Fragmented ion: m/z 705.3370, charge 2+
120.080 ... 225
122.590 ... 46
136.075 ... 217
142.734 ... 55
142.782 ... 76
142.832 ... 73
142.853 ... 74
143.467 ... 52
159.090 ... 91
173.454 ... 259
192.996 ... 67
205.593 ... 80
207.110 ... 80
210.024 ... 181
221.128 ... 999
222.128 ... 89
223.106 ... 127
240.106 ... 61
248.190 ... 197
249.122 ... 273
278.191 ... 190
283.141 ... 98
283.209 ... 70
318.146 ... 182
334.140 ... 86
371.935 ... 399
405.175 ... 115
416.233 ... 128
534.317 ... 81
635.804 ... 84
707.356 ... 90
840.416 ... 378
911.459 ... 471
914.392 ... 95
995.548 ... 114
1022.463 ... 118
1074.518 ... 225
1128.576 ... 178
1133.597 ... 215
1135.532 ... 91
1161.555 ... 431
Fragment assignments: y2 +PK[Label:2H(4)] at 248.190 | y7 at 840.416 | y8 +A at 911.459 | y9 +Y at 1074.518 | y10 +S at 1161.555 | b2 +TF at 249.122 | b3-H2O at 318.146 | a2 at 221.128 | internal GFE at 334.140 | internal AGFE at 405.175 | immonium F at 120.080 | immonium Y at 136.075
ID: TFSYAGFEMQPK[Label:2H(4)] (high, 85%)
Mods: a SILAC label on K12
Error: -2.9 ppm
Share of listed intensity explained: 53%
Bond coverage: 5 of 11
Protein: T-complex protein 1 subunit eta (CCT7, Q99832)
Protein positions: 219-230
Organism: Homo sapiens
Order not fixed by the main ion series: T1-F2, G6-Q10, P11-K12

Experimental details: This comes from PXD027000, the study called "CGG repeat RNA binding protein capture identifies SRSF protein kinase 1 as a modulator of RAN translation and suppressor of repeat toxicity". The specimen is from Homo sapiens. Conditions of this sample: strain: HEK293T; material: cells; extract: FLAG pull-down of PP7-tagged RNA. Proteolysis: trypsin. Note that the data were acquired on Orbitrap Fusion with HCD fragmentation.